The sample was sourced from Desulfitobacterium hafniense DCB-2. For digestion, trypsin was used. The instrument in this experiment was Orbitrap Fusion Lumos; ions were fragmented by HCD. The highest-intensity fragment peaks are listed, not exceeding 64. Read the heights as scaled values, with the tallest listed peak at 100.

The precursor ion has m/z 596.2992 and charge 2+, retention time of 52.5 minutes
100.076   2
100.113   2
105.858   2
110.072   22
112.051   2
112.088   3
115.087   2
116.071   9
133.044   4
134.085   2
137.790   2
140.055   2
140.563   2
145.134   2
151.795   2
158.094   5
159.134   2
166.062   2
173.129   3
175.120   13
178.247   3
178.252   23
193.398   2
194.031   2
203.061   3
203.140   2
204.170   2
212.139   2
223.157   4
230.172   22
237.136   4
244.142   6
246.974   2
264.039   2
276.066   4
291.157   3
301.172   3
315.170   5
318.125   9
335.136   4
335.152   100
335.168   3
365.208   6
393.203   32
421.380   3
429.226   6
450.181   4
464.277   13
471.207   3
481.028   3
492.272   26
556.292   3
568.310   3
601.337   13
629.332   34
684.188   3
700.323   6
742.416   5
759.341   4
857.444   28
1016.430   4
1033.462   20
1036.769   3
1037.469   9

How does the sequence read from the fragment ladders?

Precursor m/z 596.2992, charge 2+, neutral mass 1190.584 Da.

y-ion series, C-terminus onward, starting at 19.018 (water plus a proton):
y1 175.120: +156.102 = R
y2 335.152: +160.032 = C(+57.02)
y3 450.181: +115.029 = D
y5 700.323: +250.142 = possibly H + L/I
The whole peptide (MH+) lies 491.27 above the last y ion, matching possibly D + F, after taking off the terminal +229.16

b series read N-terminus first; origin at a proton (1.007):
b1 393.203: +392.196 = M(+31.99) with the terminal +229.16
b2 492.272: +99.069 = V
b3 629.332: +137.060 = H
b4 742.416: +113.084 = L/I
b5 857.444: +115.028 = D
Step from the last b ion to MH+ less water: 316.14 = possibly C(+57.02) + R

Match: (+229.16)-M(+31.99)VHIDC(+57.02)R, calculated mass 1190.574 Da. The mass differences alone cannot distinguish L from I.

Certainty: 0.90
Ion assignments:
  110.072 Imm-H
  112.088 Imm-R-NH3
  133.044 Imm-C(cam)
  158.094 y1-NH3
  175.120 y1
  230.172 whole tag
  237.136 internal VH
  276.066 internal DC(+57.02)
  318.125 y2-NH3
  335.152 y2
  365.208 a1
  393.203 b1
  429.226 b5^2+
  450.181 y3
  464.277 a2
  492.272 b2
  601.337 a3
  629.332 b3
  700.323 y5
  742.416 b4
  857.444 b5